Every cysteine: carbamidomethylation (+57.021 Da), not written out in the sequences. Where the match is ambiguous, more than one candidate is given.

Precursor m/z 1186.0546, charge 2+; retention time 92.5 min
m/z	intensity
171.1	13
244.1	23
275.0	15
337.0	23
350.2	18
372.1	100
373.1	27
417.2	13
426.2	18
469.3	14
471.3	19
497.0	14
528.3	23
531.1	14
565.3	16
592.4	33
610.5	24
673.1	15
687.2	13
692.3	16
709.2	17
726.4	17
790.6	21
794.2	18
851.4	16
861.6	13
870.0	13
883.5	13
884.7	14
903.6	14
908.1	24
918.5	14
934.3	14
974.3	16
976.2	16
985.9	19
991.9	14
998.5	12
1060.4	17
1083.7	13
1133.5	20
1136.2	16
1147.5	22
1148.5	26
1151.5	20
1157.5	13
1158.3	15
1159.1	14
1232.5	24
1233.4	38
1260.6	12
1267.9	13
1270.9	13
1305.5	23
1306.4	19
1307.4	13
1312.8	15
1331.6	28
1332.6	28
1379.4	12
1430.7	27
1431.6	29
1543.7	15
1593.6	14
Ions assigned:
b2-H2O or y3 275.0
b3 350.2
y4 372.1
y4 13C 373.1
y5 471.3
b5 592.4
y10 1060.4
y11 1147.5
y12 1260.6
First choice: EYGIEEQDFLSAEIEM(+15.99)VPAGK (confidence 90%)
Chemical formula: C104H159N23O38S | Calculated mass: 2370.0937 Da | Mass error: +0.4 ppm | Matched intensity: 21% | Cleavages seen: 7 of 20 | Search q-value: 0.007 | Protein match: M18 family aminopeptidase (HMPREF0389_00449, D6GS92) | Neutral mass: 2370.095 Da | Residues whose order the peaks leave open: E1-G3, I4-E5, E6-F9, A12-M16, P18-K21

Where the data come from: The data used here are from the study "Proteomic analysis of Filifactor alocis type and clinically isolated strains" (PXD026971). The biological source of the sample is Filifactor alocis. Experimental condition: material: cells; medium: fastidious anaerobe agar; time: 3 days; extract: tryptic digest (PreOmics iST). The digest was prepared with trypsin. Which instrument and fragmentation? Orbitrap Fusion and HCD. MS2 resolution: low (0.5 m/z tolerance).